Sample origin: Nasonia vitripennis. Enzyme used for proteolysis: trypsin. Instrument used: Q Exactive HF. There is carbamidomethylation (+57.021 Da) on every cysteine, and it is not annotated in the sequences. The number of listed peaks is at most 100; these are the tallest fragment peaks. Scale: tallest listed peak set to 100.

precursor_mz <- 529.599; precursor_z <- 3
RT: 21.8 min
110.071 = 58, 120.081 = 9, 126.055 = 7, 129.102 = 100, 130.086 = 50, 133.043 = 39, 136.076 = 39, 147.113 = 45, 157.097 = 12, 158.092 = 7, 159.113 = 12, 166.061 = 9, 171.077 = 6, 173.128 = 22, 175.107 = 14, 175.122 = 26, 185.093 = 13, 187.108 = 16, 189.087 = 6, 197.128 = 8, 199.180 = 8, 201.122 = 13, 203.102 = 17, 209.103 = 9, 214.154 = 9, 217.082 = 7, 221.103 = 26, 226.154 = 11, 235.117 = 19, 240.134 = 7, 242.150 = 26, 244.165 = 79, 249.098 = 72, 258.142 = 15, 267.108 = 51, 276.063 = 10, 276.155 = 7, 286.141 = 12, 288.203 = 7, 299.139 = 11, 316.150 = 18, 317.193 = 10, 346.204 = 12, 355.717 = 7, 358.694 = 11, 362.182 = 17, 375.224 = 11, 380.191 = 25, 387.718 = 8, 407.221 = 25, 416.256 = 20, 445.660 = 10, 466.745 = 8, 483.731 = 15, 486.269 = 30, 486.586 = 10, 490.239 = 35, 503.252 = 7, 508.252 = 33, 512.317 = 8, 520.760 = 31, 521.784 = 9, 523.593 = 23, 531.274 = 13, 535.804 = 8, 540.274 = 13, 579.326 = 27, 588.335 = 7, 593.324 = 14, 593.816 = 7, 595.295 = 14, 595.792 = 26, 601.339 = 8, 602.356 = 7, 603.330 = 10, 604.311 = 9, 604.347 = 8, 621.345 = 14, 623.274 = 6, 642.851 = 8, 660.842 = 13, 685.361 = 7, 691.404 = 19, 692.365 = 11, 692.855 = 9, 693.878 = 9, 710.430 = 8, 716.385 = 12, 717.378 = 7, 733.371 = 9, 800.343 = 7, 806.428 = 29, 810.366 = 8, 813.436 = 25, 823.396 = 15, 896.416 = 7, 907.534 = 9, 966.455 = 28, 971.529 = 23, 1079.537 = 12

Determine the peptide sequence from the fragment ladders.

For the precursor at m/z 529.599 in charge state 3+, the neutral mass is 1585.775 Da.

y ions in order from the C-terminus, measured from water plus a proton (19.018):
y1 147.113: +128.095 = K
y2 276.155: +129.042 = E
y3 375.224: +99.069 = V
y ion 691.404: +316.180 = a stretch that the mass alone does not identify
y ion 806.428: +115.024 = D
y ion 966.455: +160.027 = C(+57.02)
y ion 1079.537: +113.082 = L/I
What is left from the last y ion to MH+: 507.25 = a stretch that the mass alone does not identify

b ladder as read from the N-terminus, with a proton (1.007) as the base:
b2 267.108: +266.101 = a gap (could be E + H, in either order)
b3 380.191: +113.083 = L/I
b4 508.252: +128.061 = Q

What the steps support is [266.101 Da]LQLCD[316.180 Da]VEK; they leave the rest open. L stands for leucine or isoleucine, which have the same mass.

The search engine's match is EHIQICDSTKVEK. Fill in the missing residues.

The gap of 266.101 is EH, calculated 266.102.
The gap of 316.180 is STK, calculated 316.175.
The peptide's calculated mass is 1585.777 Da.

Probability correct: 0.99
Peak identities: y1 147.113, y2 276.155, y3 375.224, y6 691.404, y6^2 346.204, y7 806.428, y8 966.455, y8^2 483.731, y9 1079.537, y9^2 540.274, y10^2 604.311, y11^2 660.842, y12^3 486.586, b2 267.108, b3 380.191, b4 508.252, y1-H2O 129.102, y1-NH3 130.086, y2-H2O 258.142, y9-H2O^2 531.274, y10-H2O^2 595.295, y10-NH3^2 595.792, b2-H2O 249.098, b3-H2O 362.182, b4-H2O 490.239, b5-H2O 603.330, precursor-H2O^3 523.593, imm. H 110.071, imm. C(cam) 133.043